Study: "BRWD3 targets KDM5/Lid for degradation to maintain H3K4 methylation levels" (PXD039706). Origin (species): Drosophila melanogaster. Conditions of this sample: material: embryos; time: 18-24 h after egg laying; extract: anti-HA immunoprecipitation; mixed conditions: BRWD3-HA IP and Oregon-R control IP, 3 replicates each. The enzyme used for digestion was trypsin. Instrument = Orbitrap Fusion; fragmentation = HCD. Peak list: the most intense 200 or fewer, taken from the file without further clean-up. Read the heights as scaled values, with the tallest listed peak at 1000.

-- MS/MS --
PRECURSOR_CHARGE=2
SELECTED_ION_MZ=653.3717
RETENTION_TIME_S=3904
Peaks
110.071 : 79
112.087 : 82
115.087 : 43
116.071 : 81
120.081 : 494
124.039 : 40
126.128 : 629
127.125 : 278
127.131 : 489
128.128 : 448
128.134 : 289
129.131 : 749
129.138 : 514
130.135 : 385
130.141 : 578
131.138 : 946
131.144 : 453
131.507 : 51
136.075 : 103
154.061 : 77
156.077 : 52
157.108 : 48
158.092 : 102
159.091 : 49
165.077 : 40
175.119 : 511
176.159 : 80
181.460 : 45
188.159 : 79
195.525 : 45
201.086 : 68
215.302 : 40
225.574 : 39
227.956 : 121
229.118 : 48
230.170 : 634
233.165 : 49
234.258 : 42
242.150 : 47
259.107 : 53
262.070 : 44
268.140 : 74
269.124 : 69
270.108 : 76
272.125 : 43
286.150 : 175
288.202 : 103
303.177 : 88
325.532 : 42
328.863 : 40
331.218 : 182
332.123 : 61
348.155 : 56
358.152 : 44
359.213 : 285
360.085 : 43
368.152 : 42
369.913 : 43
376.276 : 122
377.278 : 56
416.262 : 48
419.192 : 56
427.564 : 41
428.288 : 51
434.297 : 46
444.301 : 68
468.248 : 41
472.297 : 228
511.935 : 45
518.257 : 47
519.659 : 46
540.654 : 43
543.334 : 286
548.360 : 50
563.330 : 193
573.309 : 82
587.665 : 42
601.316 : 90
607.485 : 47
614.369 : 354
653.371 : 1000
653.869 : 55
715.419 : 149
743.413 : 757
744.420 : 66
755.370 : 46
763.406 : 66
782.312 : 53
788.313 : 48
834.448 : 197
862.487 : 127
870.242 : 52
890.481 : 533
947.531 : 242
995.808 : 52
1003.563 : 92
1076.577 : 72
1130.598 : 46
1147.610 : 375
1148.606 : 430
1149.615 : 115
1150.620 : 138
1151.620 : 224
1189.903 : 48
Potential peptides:
* (+229.16)-ELAAEFIQR 99%
Formula: C56[13C]4H97N14[15N]O17 | Monoisotopic mass: 1304.7291 Da | Mass error: -0.2 ppm | Share of listed intensity explained: 75% | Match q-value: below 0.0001 | Taxon: Drosophila melanogaster | Residues whose order the peaks leave open: none
Fragment assignments: 175.119 y1, 303.177 y2, 416.262 y3, 563.330 y4, 763.406 y6, 834.448 y7, 947.531 y8, 359.213 b1, 472.297 b2, 543.334 b3, 614.369 b4, 743.413 b5, 890.481 b6, 1003.563 b7, 157.108 y1-H2O, 158.092 y1-NH3, 286.150 y2-NH3, 331.218 a1, 444.301 a2, 715.419 a5, 862.487 a6, 653.371 precursor²⁺, 201.086 AE internal, 242.150 IQ internal, 272.125 AAE internal, 348.155 AEF internal, 419.192 AAEF internal, 518.257 EFIQ internal, 112.087 imm(R-NH3), 120.081 imm(F), 230.170 tag ion, 126.128 reporter, 127.125 reporter, 127.131 reporter, 128.128 reporter, 128.134 reporter, 129.131 reporter, 129.138 reporter, 130.135 reporter, 130.141 reporter, 131.138 reporter, 131.144 reporter, 653.869 precursor²⁺ 13C, 744.420 b5 13C